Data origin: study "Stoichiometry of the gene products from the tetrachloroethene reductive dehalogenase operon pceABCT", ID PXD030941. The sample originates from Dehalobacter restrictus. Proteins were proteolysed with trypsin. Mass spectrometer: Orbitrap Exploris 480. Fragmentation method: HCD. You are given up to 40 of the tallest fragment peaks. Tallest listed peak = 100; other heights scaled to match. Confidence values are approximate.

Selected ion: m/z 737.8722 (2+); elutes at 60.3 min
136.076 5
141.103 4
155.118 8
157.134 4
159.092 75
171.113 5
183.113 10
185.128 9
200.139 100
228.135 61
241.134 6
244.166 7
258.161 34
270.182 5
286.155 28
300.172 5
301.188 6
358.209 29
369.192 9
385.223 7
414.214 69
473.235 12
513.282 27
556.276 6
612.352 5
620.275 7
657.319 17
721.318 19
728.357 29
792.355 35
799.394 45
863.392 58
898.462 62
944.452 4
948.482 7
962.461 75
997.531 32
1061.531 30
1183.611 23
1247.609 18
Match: NIWVVAATM[Oxidation]N[Deamidated]GGPK (confidence 0.99)
Calculated mass: 1473.7286 Da; Share of listed intensity explained: 94%; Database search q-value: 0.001; Source protein: Pyridoxamine 5'-phosphate oxidase family protein (GQ588_10300, A0A857DJ64); Taxon: Dehalobacter restrictus; Neutral mass: 1473.730 Da
Explained peaks:
- a2, 200.139
- y10, 962.461
- immonium W, 159.092
- b3, 414.214
- y10-CH4SO, 898.462
- b2, 228.135
- y9, 863.392
- y9-CH4SO, 799.394
- y8, 792.355
- int. WV-CO, 258.161
- y11-CH4SO, 997.531
- y11, 1061.531
- y4, 358.209
- y8-CH4SO, 728.357
- int. WV, 286.155
- b4, 513.282
- y12-CH4SO, 1183.611
- y7, 721.318
- y12, 1247.609
- y7-CH4SO, 657.319
- y5, 473.235
- y2, 244.166
- y6, 620.275
- int. WVV, 385.223
- y3, 301.188
- y6-CH4SO, 556.276
- b5, 612.352
- int. VA, 171.113
- int. IW, 300.172
- int. VVA, 270.182
- y10-H2O, 944.452